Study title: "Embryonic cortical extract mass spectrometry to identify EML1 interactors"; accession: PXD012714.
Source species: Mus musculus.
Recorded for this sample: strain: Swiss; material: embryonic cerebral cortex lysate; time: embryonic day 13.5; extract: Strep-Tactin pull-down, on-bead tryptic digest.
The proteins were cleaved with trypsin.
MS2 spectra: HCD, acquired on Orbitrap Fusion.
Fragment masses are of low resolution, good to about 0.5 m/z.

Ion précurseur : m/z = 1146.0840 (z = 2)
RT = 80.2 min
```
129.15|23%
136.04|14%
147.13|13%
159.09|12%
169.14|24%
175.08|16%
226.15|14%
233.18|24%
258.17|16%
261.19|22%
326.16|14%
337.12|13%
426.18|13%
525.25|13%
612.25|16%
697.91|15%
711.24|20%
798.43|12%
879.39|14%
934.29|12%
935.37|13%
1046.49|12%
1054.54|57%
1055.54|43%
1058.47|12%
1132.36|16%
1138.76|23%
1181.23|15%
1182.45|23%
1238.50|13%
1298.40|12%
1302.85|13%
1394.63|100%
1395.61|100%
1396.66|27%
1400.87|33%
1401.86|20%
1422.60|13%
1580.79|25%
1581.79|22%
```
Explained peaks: y1+ = 175.08, b2+ = 258.17, b4-H2O+ = 426.18, b6+ = 612.25, y13++ = 697.91, b7+ = 711.24, b8+ = 798.43, b9-H2O+ = 879.39, y10+ = 1054.54, y10+ isotope = 1055.54, y13+ = 1394.63, y13+ isotope = 1395.61, y15+ = 1580.79, y15+ isotope = 1581.79
Sequence: WAEGPAVSVPQDPALQAGGWVR - fairly high
PTMs: none | Elemental formula: C104H155N29O30 | Monoisotopic mass: 2290.1495 Da | Error: +1.7 ppm | Matched intensity: 51% | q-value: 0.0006 | Organism: Mus musculus